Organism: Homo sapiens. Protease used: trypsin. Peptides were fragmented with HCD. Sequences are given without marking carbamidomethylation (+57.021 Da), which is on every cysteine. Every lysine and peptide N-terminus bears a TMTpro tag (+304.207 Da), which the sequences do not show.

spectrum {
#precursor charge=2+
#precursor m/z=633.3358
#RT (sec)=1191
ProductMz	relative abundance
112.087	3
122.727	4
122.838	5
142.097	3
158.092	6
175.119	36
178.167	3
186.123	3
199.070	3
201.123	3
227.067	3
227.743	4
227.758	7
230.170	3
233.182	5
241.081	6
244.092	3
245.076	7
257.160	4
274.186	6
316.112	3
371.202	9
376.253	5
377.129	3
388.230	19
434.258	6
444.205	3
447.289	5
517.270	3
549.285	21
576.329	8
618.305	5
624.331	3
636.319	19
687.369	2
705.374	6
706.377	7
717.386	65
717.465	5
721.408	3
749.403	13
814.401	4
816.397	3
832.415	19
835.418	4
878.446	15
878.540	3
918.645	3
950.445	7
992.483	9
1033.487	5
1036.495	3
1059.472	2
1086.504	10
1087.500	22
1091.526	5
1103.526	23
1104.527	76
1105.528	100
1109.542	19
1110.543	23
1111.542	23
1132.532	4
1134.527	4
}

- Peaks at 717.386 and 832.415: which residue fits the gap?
  The gap comes to 115.029. The residue that fits is aspartate (D), residue mass 115.027.

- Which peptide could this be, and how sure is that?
  EDSIENVR
Posterior probability: 99%
Also possible: n/a

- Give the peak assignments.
  imm(R-17): 112.087
y1-17: 158.092
y1: 175.119
y2-17: 257.160
y2: 274.186
y3-17: 371.202
y3: 388.230
b1: 434.258
y4: 517.270
b2: 549.285
b3-18: 618.305
prec-18^2: 624.331
b3: 636.319
y6: 717.386
a4: 721.408
b4: 749.403
y7-18: 814.401
y7: 832.415
b5: 878.446
b6: 992.483

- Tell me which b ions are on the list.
  b1, b2, b3, b4, b5 and b6.

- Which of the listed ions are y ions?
  y1, y2, y3, y4, y6 and y7.

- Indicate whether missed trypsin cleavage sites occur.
  The peptide contains none.

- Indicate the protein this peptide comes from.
  Shootin-1 (SHTN1, A0MZ66), residues 617 to 624.